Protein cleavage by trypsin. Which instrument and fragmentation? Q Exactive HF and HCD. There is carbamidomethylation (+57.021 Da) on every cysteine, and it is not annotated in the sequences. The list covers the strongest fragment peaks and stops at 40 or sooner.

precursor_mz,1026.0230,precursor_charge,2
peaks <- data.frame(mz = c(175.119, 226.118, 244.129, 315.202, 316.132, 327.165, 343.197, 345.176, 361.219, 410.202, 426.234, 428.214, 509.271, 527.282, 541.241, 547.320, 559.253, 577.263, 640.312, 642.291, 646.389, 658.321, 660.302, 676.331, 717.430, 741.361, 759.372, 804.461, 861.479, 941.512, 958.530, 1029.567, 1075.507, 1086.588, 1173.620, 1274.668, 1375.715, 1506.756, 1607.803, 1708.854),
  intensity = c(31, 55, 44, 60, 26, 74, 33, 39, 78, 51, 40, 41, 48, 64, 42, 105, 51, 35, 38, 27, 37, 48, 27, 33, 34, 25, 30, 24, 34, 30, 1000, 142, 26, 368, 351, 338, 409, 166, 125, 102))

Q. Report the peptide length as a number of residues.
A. 22 residues long.

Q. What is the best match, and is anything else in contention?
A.
* VSGVTTMTTSGAPGSAVSVSVR	confident, 99%

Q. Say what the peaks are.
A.
958.530  y10
1375.715  y15
1086.588  y12
1173.620  y13
1274.668  y14
1506.756  y16
1029.567  y11
1607.803  y17
547.320  y5
1708.854  y18
361.219  y3
527.282  b6-H2O
315.202  a4
226.118  b3-H2O
658.321  b7-H2O
244.129  b3
426.234  b5-H2O
345.176  int SGVT
646.389  y6
861.479  y9
717.430  y7
343.197  b4
676.331  b7
175.119  y1
759.372  b8-H2O
941.512  y10-NH3
1075.507  b12-H2O
804.461  y8